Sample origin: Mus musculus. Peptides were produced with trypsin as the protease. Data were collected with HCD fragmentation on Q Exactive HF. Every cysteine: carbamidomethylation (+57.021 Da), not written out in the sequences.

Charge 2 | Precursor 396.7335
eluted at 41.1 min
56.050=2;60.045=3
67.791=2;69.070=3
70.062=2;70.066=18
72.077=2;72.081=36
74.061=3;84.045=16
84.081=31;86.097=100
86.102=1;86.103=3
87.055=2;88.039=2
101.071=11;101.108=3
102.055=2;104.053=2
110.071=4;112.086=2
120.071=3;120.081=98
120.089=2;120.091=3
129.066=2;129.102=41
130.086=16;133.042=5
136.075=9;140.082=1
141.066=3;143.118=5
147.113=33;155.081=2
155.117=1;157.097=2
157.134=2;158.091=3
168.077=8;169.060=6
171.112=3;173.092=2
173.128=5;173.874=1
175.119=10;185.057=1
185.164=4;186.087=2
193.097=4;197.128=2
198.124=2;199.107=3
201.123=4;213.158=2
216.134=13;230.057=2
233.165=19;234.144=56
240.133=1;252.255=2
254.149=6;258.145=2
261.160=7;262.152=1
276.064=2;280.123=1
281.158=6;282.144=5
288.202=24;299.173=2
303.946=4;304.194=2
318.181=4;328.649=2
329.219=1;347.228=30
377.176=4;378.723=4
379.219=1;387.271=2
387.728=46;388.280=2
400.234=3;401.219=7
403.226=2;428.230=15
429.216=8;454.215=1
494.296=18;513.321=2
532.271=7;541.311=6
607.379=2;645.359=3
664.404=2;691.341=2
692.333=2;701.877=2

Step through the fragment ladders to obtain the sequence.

Precursor m/z = 396.7335, charge = 2+, neutral mass = 791.452 Da.

With water plus a proton (19.018) as the starting point, the y ladder from the C-terminus reads:
y1 147.113: +128.095 = K
y2 234.144: +87.031 = S
y3 347.228: +113.084 = L/I
y4 494.296: +147.068 = F
y5 607.379: +113.083 = L/I
y6 664.404: +57.025 = G
Remaining mass between the last y ion and MH+: 128.06 = Q

b series, N-terminal residue first, counted from a proton (1.007):
b2 186.087: +185.080 = possibly A + N, or G + Q
b3 299.173: +113.086 = L/I

The assignment is QGLFLSK, and calculation gives its mass as 791.454 Da. The masses do not tell L from I, so that choice is not read from the ladders.

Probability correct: 0.98
Matched peaks: imm. S = 60.045, imm. Q-NH3 = 84.045, imm. K-NH3 = 84.081, imm. L/I = 86.097, a(1)+ = 101.071, imm. K = 101.108, imm. F = 120.081, y(1)-H2O+ = 129.102, y(1)-NH3+ = 130.086, int GL-CO = 143.118, y(1)+ = 147.113, a(2)+ = 158.091, b(2)-H2O+ = 168.077, b(2)-NH3+ = 169.060, int GL = 171.112, int LS-CO = 173.128, b(2)+ = 186.087, int LS = 201.123, y(2)-H2O+ = 216.134, int LF-CO = 233.165, y(2)+ = 234.144, int LF = 261.160, b(3)-H2O+ = 281.158, b(3)-NH3+ = 282.144, b(3)+ = 299.173, y(5)++ = 304.194, int GLF = 318.181, y(3)-H2O+ = 329.219, y(3)+ = 347.228, precursor-H2O++ = 387.728, b(4)-H2O+ = 428.230, b(4)-NH3+ = 429.216, y(4)+ = 494.296, b(5)-H2O+ = 541.311, y(5)+ = 607.379, y(6)+ = 664.404